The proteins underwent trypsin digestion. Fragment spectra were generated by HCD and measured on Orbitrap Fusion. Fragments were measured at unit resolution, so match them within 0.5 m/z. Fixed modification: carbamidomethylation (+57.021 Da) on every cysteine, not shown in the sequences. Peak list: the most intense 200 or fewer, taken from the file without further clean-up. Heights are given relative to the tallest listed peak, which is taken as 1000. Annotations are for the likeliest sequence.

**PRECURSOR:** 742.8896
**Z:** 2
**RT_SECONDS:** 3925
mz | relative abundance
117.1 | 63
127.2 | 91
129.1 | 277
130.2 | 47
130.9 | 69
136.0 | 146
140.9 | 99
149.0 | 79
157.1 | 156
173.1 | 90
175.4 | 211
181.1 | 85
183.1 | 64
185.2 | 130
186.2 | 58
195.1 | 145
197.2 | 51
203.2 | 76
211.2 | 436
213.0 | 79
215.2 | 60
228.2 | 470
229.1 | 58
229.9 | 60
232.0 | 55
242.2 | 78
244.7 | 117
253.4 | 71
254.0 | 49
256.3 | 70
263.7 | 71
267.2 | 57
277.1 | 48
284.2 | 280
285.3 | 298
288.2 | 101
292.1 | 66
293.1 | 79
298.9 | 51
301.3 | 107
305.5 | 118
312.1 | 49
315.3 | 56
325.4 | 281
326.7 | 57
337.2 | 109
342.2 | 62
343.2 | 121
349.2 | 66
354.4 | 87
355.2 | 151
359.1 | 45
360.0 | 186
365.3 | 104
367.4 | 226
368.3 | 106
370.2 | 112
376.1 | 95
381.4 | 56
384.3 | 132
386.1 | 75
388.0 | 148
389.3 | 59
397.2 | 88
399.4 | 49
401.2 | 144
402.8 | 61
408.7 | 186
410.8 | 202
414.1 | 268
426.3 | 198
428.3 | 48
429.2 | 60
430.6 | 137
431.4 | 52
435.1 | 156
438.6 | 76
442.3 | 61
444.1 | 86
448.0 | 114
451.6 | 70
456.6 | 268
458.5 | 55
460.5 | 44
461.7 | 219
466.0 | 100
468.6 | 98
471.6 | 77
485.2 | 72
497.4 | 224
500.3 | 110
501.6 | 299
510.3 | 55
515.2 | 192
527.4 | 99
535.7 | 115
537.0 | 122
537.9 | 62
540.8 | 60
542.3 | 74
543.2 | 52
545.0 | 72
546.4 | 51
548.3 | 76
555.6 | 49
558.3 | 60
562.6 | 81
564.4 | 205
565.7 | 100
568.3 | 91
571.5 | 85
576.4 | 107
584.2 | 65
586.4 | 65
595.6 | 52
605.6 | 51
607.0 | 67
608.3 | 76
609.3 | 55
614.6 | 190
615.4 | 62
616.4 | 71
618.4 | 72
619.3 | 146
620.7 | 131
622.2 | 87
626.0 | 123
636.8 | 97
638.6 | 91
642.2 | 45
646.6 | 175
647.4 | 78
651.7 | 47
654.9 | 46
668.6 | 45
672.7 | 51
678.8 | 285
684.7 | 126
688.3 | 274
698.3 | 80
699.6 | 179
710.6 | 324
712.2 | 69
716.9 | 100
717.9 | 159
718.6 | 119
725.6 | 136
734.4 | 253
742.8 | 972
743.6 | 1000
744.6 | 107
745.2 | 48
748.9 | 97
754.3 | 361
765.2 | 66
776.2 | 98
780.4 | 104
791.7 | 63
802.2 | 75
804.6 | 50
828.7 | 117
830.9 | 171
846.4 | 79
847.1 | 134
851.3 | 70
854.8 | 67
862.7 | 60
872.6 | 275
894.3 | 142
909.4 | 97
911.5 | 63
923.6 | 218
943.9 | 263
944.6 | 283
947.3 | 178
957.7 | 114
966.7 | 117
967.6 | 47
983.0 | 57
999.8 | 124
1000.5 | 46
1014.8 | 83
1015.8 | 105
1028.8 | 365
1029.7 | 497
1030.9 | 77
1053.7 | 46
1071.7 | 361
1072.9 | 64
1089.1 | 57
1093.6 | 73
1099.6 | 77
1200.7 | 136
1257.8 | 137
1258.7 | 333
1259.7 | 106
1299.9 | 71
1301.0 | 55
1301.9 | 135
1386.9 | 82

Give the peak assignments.
y1 +R 175.4; y6 614.6; y8 +EE 872.6; y10 +AA 1014.8; y11 +G 1071.7; y12 +E 1200.7; y13 +G 1257.8; b2 +VQ 228.2; b3 +G 285.3; b6 +EGA 542.3; b2-NH3 211.2; b4-NH3 397.2; parent-H2O 2+ 734.4; y11 13C 1072.9

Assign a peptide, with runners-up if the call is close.
VQGEGAAEEIAAAIR (99%)

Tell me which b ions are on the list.
b2, b3 and b6.

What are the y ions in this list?
y1, y6, y8, y10, y11, y12 and y13.

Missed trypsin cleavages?
No.

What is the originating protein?
Exodeoxyribonuclease 7 large subunit (xseA, A0AAX3WBZ0), residues 201 to 215.